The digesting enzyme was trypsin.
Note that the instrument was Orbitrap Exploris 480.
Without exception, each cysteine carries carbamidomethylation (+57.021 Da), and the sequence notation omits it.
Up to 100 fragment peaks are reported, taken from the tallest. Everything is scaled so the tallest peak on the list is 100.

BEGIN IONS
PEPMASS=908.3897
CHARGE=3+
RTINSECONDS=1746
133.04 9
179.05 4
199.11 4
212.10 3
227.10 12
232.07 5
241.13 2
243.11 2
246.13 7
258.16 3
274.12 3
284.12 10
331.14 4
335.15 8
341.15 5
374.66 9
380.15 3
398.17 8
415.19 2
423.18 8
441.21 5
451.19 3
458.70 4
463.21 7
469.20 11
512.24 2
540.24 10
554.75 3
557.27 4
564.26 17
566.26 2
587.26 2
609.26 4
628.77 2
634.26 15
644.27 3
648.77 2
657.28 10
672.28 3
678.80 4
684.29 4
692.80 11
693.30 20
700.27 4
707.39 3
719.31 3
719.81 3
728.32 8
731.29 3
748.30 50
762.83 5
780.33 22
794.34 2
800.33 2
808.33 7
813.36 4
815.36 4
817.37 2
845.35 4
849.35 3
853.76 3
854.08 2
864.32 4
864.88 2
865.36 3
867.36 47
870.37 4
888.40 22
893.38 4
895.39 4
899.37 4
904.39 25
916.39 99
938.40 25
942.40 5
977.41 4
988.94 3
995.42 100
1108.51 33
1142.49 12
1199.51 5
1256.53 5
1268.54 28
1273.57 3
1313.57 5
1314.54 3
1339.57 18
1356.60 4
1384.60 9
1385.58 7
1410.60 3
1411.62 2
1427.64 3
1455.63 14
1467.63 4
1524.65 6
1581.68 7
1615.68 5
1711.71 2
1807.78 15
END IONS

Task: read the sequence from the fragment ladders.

Precursor m/z 908.3897 at 3+ works out to 2722.147 Da neutral mass.

In the y series, reading runs from the C-terminus and begins at water plus a proton (19.018):
y1 179.05: +160.03 = C(+57.02)
y2 335.15: +156.10 = R
y3 463.21: +128.06 = Q
y4 564.26: +101.05 = T
y5 693.30: +129.04 = E
y6 780.33: +87.03 = S
y7 867.36: +87.03 = S
y8 938.40: +71.04 = A
y9 995.42: +57.02 = G
y10 1108.51: +113.09 = L/I
y11 1268.54: +160.03 = C(+57.02)
y12 1339.57: +71.03 = A
y13 1410.60: +71.03 = A
y14 1467.63: +57.03 = G
y15 1524.65: +57.02 = G
y16 1581.68: +57.03 = G
y18 1807.78: +226.10 = a gap, perhaps E + P
Delta mass, final y ion to intact peptide (MH+): 915.37 = residues left unassigned

b ladder, starting at 1.007 for a proton, read from the N-terminus:
b2 258.16: +257.15 = a gap, perhaps E + K, or R + T
b 634.26: +376.10 = residues left unassigned
b 748.30: +114.04 = N
b 845.35: +97.05 = P
b 916.39: +71.04 = A
b 1142.49: +226.10 = a gap, perhaps E + P
b 1199.51: +57.02 = G
b 1256.53: +57.02 = G
b 1384.60: +128.07 = a gap, perhaps Q, or A + G
b 1455.63: +71.03 = A
b 1615.68: +160.05 = C(+57.02)

Together the steps give {257.15}{376.10}NPA{226.10}GGGAACLGASSETQRC, with each open stretch written as its mass. Mass does not tell L from I, so L stands for either.

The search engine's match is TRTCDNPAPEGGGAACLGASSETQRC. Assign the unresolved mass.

257.15 = TR (calculated 257.149)
376.10 = TC[Carbamidomethyl]D (calculated 376.105)
226.10 = PE (calculated 226.095)
Peptide mass: 2722.149 Da (calculated).

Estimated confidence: 99%
Ion assignments: 179.05 [y1] | 335.15 [y2] | 463.21 [y3] | 564.26 [y4] | 693.30 [y5] | 780.33 [y6] | 867.36 [y7] | 938.40 [y8] | 995.42 [y9] | 1108.51 [y10] | 554.75 [y10 2+] | 1268.54 [y11] | 1339.57 [y12] | 1410.60 [y13] | 1467.63 [y14] | 1524.65 [y15] | 762.83 [y15 2+] | 1581.68 [y16] | 1807.78 [y18] | 904.39 [y18 2+] | 258.16 [b2] | 634.26 [b5] | 748.30 [b6] | 374.66 [b6 2+] | 845.35 [b7] | 423.18 [b7 2+] | 916.39 [b8] | 458.70 [b8 2+] | 1142.49 [b10] | 1199.51 [b11] | 1256.53 [b12] | 628.77 [b12 2+] | 657.28 [b13 2+] | 1384.60 [b14] | 692.80 [b14 2+] | 1455.63 [b15] | 728.32 [b15 2+] | 1615.68 [b16] | 808.33 [b16 2+] | 864.88 [b17 2+] | 893.38 [b18 2+] | 274.12 [y4-NH3 2+] | 849.35 [y7-H2O] | 977.41 [y9-H2O] | 895.39 [y18-H2O 2+] | 241.13 [b2-NH3] | 731.29 [b6-NH3] | 899.37 [b8-NH3] | 648.77 [b13-NH3 2+] | 684.29 [b14-NH3 2+] | 719.31 [b15-H2O 2+] | 719.81 [b15-NH3 2+] | 1711.71 [b17-NH3] | 888.40 [a8] | 1356.60 [a14] | 1427.64 [a15] | 199.11 [int. PE-CO] | 212.10 [int. NP] | 227.10 [int. PE] | 232.07 [int. AC] | 243.11 [int. GGGA] | 284.12 [int. PEG] | 341.15 [int. PEGG] | 398.17 [int. DNPA] | 469.20 [int. PEGGGA] | 133.04 [immonium C(cam)]